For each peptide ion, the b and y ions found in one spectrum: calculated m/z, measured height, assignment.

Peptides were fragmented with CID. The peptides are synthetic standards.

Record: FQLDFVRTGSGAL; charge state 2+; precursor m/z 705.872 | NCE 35
260.16 20 y3
276.13 410 b2
331.19 10 y7²⁺
347.19 40 y4
389.22 120 b3
404.21 40 y5
454.25 10 y9²⁺
504.25 170 b4
505.26 260 y6
511.77 20 y10²⁺
532.78 20 b9²⁺
568.31 70 y11²⁺
576.30 90 b10²⁺
604.81 100 b11²⁺
632.34 220 y12²⁺
640.33 989 b12²⁺
651.31 180 b5
661.36 859 y7
750.38 310 b6
760.43 480 y8
906.48 400 b7
907.50 519 y9
1007.53 120 b8
1022.53 579 y10
1064.55 120 b9
1135.61 999 y11
1151.58 100 b10
1208.61 40 b11
1279.64 20 b12

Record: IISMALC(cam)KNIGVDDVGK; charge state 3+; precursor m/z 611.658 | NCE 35
227.18 70 b2
303.20 20 y3
314.21 10 b3
401.72 30 y8²⁺
418.23 10 y4
459.25 20 b8²⁺
516.29 190 b5
522.79 20 y10²⁺
533.26 70 y5
572.81 420 b10²⁺
601.33 50 b11²⁺
602.80 40 y11²⁺
629.37 20 b6
632.33 80 y6
650.86 50 b12²⁺
659.35 70 y12²⁺
689.35 659 y7
694.86 50 y13²⁺
760.38 40 y14²⁺
765.89 20 b14²⁺
802.43 40 y8
803.90 999 y15²⁺
815.42 10 b15²⁺
860.44 40 y16²⁺
916.47 20 y9
917.49 30 b8
1031.54 100 b9

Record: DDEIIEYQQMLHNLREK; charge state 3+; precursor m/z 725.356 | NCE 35
231.06 30 b2
360.10 140 b3
455.27 20 y7²⁺
473.19 110 b4
584.82 20 y9²⁺
586.27 30 b5
648.85 70 y10²⁺
659.38 20 y5
715.31 40 b6
730.38 10 y11²⁺
794.90 460 y12²⁺
796.44 80 y6
851.44 999 y13²⁺
907.98 280 y14²⁺
909.53 50 y7
972.50 150 y15²⁺

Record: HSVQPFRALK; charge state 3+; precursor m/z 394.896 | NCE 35
130.60 208 y2²⁺
147.11 291 y1
225.10 291 b2
226.62 83 b4²⁺
260.20 42 y2
324.17 166 b3
331.23 42 y3
366.23 458 y6²⁺
426.73 83 b7²⁺
430.26 83 y7²⁺
452.23 333 b4
462.25 541 b8²⁺
479.80 291 y8²⁺
487.34 83 y4
518.79 999 b9²⁺
523.31 666 y9²⁺
634.40 42 y5
731.46 500 y6

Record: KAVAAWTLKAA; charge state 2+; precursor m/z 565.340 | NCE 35
200.14 40 b2
289.19 110 y3
299.21 50 b3
370.24 110 b4
402.27 50 y4
441.28 200 b5
485.30 90 b9²⁺
501.29 20 y10²⁺
503.32 200 y5
520.82 999 b10²⁺
627.36 140 b6
689.40 170 y6
728.41 120 b7
760.44 110 y7
831.47 150 y8
841.49 749 b8
930.54 150 y9
969.59 170 b9
1001.58 190 y10

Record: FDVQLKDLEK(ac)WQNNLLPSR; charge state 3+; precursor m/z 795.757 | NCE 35
359.20 430 y3
471.26 10 y8²⁺
472.29 150 y4
564.30 20 y9²⁺
585.37 30 y5
603.31 20 b5
629.84 30 b10²⁺
649.35 20 y10²⁺
699.41 30 y6
722.88 50 b11²⁺
731.41 10 b6
786.91 30 b12²⁺
813.46 70 y7
843.93 20 b13²⁺
891.98 20 y14²⁺
900.95 60 b14²⁺
941.52 50 y8
948.52 50 y15²⁺
957.49 340 b15²⁺
959.52 20 b8
1014.03 999 b16²⁺
1062.56 20 b17²⁺
1088.56 30 b9
1127.60 20 y9
1258.67 40 b10
1444.75 20 b11

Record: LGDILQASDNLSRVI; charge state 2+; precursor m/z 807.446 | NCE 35
286.14 90 b3
387.27 190 y3
399.22 120 b4
408.73 10 y7²⁺
474.30 380 y4
512.31 180 b5
587.39 110 y5
608.34 30 y11²⁺
640.37 200 b6
664.88 30 y12²⁺
692.36 979 b13²⁺
701.43 190 y6
711.40 180 b7
722.39 10 y13²⁺
741.90 999 b14²⁺
750.90 100 y14²⁺
798.44 300 b8
816.46 150 y7
903.49 569 y8
913.46 70 b9
974.53 619 y9
1027.51 60 b10
1102.59 460 y10
1140.59 270 b11
1215.67 230 y11
1227.62 130 b12
1383.72 120 b13

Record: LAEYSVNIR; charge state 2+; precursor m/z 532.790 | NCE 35
175.12 50 y1
185.13 320 b2
288.20 140 y2
294.68 30 y5²⁺
314.17 320 b3
376.21 10 y6²⁺
402.25 539 y3
440.73 290 y7²⁺
476.25 70 y8²⁺
477.23 330 b4
501.31 440 y4
564.27 120 b5
588.35 969 y5
663.33 90 b6
751.41 999 y6
777.38 30 b7
880.45 909 y7
890.46 40 b8
951.49 140 y8

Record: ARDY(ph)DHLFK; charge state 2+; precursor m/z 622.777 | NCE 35
228.15 30 b2
294.18 340 y2
343.17 100 b3
407.27 150 y3
419.65 500 b6²⁺
476.19 949 b7²⁺
509.21 70 y7²⁺
544.32 699 y4
549.72 749 b8²⁺
586.20 40 b4
587.26 70 y8²⁺
701.23 999 b5
838.29 350 b6
902.38 70 y6
951.37 629 b7
1017.41 90 y7
1098.44 230 b8